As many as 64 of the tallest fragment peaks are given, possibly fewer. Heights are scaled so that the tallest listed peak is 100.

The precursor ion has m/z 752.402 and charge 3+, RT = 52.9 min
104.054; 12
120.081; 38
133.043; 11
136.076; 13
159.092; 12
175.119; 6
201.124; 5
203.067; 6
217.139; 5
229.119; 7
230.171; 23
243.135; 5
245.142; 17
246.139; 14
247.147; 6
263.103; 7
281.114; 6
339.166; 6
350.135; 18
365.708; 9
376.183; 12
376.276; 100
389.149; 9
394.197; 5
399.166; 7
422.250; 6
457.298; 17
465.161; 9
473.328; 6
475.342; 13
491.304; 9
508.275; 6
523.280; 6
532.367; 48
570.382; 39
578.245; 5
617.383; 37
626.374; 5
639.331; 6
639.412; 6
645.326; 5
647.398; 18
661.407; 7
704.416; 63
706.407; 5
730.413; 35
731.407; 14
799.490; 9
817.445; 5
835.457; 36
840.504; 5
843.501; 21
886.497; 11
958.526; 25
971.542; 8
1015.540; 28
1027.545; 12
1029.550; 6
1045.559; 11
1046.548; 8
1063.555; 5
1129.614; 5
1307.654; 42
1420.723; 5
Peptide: (+229.16)-GGILC(+57.02)LDSFDIMGDGVK(+229.16) (prob. 0.99)
Chemical formula: C93[13C]8H165N21[15N]2O30S2; Calculated monoisotopic mass: 2254.1743 Da; Intensity explained: 67%; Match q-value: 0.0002; Neutral mass: 2254.184 Da; Order not fixed by the main ion series: G1-I3, F9-D10
Labelled peaks:
104.054,imm M
120.081,imm F
133.043,imm C(cam)
201.124,int. LD-CO
203.067,int. DS
229.119,int. LD
230.171,whole tag
263.103,int. FD
350.135,int. DSF
376.276,y1
389.149,int. C(+57.02)LD
457.298,b3
465.161,int. DSFD
475.342,y2
523.280,y8-H2O++
532.367,y3
570.382,b4
647.398,y4
704.416,y5
730.413,b5
817.445,y6-H2O
835.457,y6
843.501,b6
958.526,b7
1027.545,b8-H2O
1045.559,b8
1046.548,y8-NH3
1307.654,b10

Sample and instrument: organism=Rattus norvegicus. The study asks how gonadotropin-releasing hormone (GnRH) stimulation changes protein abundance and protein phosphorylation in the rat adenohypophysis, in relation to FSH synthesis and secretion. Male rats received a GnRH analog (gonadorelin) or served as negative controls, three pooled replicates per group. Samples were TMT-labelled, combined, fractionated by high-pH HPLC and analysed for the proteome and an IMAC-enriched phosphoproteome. Experimental condition: material: adenohypophysis; multiplexed conditions: negative control and GnRH (gonadorelin) treated. The enzyme used for digestion was trypsin. Setup: Q Exactive HF, HCD.